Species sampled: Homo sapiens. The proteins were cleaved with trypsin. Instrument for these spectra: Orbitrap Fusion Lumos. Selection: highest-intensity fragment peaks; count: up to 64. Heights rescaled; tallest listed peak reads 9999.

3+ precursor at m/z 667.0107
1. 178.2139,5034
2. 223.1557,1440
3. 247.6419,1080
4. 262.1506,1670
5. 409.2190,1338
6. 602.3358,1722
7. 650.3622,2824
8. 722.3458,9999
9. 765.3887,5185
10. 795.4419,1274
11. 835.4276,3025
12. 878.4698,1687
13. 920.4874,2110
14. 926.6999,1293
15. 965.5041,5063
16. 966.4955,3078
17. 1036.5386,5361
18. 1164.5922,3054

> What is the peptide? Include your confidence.
HIVENEIQASIDQIFSR - very high, 99%

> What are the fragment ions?
a2 223.1557, y2 262.1506, y3 409.2190, y5 650.3622, b6 722.3458, y6 765.3887, b7 835.4276, y7 878.4698, y8 965.5041, y9 1036.5386, y10 1164.5922